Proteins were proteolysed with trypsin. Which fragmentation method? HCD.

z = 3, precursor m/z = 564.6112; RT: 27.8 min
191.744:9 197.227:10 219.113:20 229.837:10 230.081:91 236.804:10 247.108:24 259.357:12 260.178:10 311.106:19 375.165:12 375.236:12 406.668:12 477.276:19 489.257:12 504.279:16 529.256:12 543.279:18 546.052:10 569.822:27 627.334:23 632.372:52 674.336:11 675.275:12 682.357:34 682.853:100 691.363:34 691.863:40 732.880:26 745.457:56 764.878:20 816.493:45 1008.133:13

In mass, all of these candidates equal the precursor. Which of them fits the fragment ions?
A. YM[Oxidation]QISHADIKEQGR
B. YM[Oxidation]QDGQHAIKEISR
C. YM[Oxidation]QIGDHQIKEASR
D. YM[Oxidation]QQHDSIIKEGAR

B, i.e. YM[Oxidation]QDGQHAIKEISR. Totals of matched b and y ions: 4 for A, 11 for B, 4 for C and 4 for D.

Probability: 0.99
Peak assignments:
- y3, 375.236
- y4, 504.279
- y5, 632.372
- y6, 745.457
- y7, 816.493
- y8²⁺, 477.276
- y10²⁺, 569.822
- y11²⁺, 627.334
- y12²⁺, 691.363
- y13²⁺, 764.878
- b2, 311.106
- y12-H2O²⁺, 682.357
- y12-NH3²⁺, 682.853
- y13-CH4SO²⁺, 732.880
- b2-CH4SO, 247.108
- b3-CH4SO, 375.165
- b6-CH4SO, 675.275
- parent-CH4SO³⁺, 543.279
- y12²⁺ iso1, 691.863